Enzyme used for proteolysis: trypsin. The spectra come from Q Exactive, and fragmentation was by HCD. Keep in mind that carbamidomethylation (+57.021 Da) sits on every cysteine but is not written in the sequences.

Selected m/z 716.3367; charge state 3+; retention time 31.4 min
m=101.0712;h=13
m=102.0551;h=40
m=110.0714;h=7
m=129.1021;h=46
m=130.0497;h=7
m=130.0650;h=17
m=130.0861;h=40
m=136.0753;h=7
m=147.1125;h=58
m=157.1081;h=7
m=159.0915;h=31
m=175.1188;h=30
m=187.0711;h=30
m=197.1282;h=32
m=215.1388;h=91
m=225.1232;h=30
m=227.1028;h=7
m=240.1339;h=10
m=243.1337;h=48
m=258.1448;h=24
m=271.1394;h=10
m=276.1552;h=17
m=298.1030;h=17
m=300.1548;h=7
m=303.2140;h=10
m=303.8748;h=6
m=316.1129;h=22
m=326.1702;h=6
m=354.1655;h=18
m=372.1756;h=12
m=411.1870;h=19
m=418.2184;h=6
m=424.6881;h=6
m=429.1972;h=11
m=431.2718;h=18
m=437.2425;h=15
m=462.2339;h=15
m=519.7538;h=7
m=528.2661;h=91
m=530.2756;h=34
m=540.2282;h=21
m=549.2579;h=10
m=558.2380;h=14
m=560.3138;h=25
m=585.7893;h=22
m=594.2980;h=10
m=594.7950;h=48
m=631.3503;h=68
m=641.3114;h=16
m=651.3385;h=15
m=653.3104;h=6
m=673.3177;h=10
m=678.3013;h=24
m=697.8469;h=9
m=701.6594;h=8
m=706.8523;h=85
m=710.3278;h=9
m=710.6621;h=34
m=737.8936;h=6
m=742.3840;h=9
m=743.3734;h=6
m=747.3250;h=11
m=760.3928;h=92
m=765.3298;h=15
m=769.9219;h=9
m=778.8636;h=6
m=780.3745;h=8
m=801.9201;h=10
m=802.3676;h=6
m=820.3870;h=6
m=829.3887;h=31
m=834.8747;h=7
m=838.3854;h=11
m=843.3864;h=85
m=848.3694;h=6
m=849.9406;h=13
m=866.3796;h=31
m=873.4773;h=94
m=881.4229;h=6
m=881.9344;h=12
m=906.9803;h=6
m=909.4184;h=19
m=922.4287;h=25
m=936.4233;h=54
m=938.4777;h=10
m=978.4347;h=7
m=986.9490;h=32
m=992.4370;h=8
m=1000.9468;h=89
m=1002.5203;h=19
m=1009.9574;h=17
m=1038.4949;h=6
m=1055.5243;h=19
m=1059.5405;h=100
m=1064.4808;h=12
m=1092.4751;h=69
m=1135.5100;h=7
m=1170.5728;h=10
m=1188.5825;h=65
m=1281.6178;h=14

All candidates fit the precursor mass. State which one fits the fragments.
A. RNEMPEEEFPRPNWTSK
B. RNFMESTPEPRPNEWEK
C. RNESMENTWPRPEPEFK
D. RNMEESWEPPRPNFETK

The answer is B, RNFMESTPEPRPNEWEK. How many b and y ions does each candidate match? 2 for A, 19 for B, 2 for C and 2 for D.

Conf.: 0.99
Explained peaks: E immonium = 102.06, y1-H2O = 129.10, y1-NH3 = 130.09, y1 = 147.11, W immonium = 159.09, y2-H2O = 258.14, y2 = 276.16, b3 = 418.22, b7-H2O²⁺ = 424.69, y3 = 462.23, y8-NH3²⁺ = 519.75, y8²⁺ = 528.27, b4 = 549.26, int. PRPNE = 594.30, y10²⁺ = 641.31, b11²⁺ = 673.32, b5 = 678.30, precursor-H2O³⁺ = 710.33, precursor-NH3³⁺ = 710.66, b6-H2O = 747.33, b6 = 765.33, b13²⁺ = 778.86, int. PRPNEW = 780.37, y6 = 802.37, b14-NH3²⁺ = 834.87, a7 = 838.39, b14²⁺ = 843.39, b7-H2O = 848.37, b7 = 866.38, b15²⁺ = 936.42, y16-H2O²⁺ = 986.95, b16-NH3²⁺ = 992.44, b16²⁺ = 1000.95, y8-NH3 = 1038.49, y8 = 1055.52, a9 = 1064.48, b9 = 1092.48, y10 = 1281.62